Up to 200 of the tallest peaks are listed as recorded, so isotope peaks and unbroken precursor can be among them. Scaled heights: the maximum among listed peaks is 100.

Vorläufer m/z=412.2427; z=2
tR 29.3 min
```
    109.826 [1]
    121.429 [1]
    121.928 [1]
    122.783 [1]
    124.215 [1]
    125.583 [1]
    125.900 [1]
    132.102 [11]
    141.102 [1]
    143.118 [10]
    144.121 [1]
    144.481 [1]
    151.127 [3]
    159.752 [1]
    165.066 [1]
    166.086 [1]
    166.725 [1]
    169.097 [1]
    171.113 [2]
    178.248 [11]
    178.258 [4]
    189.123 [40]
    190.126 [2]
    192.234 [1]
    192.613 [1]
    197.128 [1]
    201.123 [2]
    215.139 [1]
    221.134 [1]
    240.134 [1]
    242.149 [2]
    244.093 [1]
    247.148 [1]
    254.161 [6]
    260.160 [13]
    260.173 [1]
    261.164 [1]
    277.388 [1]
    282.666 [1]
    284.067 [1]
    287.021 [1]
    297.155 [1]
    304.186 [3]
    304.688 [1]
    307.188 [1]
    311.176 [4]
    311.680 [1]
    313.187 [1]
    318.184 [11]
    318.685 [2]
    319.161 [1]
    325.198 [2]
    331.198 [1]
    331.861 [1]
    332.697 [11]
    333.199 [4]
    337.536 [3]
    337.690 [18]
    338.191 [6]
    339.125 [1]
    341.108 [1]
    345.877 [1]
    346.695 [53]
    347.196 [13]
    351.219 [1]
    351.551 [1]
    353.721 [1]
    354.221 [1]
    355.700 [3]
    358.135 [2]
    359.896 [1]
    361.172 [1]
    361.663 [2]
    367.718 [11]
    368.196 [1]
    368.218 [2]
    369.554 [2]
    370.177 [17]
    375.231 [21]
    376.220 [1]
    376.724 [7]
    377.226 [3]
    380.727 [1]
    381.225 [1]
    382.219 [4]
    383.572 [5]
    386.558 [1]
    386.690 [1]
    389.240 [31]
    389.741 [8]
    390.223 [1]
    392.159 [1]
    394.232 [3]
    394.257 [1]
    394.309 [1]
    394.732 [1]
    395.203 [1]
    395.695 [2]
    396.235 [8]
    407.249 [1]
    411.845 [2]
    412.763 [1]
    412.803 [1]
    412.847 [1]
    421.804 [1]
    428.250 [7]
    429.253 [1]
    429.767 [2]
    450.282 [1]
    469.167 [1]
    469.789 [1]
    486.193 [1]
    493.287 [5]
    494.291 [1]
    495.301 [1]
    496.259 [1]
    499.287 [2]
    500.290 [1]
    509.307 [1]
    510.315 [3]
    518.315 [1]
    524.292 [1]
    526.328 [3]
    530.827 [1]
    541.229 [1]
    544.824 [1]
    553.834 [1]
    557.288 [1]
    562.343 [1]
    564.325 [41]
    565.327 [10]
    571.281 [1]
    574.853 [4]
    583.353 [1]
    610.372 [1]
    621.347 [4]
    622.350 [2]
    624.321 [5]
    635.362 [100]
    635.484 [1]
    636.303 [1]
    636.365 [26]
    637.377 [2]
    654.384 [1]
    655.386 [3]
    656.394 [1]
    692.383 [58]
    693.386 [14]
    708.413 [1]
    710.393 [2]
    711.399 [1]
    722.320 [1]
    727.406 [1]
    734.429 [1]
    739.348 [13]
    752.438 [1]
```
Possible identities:
1. APRAPAAGL | 99%
PTMs: none
Precursor mass error: -0.4 ppm
Intensity explained: 65%
Bonds covered: 8 of 8
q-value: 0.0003
From protein: RAS protein activator like-3 (RASAL3, Q86YV0)
Location: 392-400
Measured neutral mass: 822.471 Da
Stretches of unproven order: none
Assignments: y_1 +L at 132.102, y_2 +G at 189.123, y_3 +A at 260.160, y_4 +A at 331.198, y_5 +P at 428.250, y_6 +A at 499.287, y_7 +R at 655.386, y_8 +P at 752.438, y_8++ at 376.724, b_2 +AP at 169.097, b_3 +R at 325.198, b_4 +A at 396.235, b_5 +P at 493.287, b_5++ at 247.148, b_6 +A at 564.325, b_6++ at 282.666, b_7 +A at 635.362, b_7++ at 318.184, b_8 +G at 692.383, b_8++ at 346.695, y_2-H2O at 171.113, y_3-H2O at 242.149, y_4-H2O at 313.187, b_3-H2O at 307.188, b_8-H2O++ at 337.690, a_2 at 141.102, internal-APA at 240.134, internal-PR at 254.161, internal-PAAG at 297.155, y_2 iso1 at 190.126, y_3 iso1 at 261.164, b_7++ iso1 at 318.685, b_8-H2O++ iso1 at 338.191, b_8++ iso1 at 347.196, y_8++ iso1 at 377.226, y_5 iso1 at 429.253, b_5 iso1 at 494.291, y_6 iso1 at 500.290, b_6 iso1 at 565.327, b_7 iso1 at 636.365, y_7 iso1 at 656.394, b_8 iso1 at 693.386

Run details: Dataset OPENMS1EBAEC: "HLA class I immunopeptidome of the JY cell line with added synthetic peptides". The sample analysed here came from Homo sapiens. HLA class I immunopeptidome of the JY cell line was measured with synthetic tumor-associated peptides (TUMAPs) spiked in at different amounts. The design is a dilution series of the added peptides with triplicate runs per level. The sample: strain: JY cell line. Digestion enzyme: none used. Fragmentation type: CID.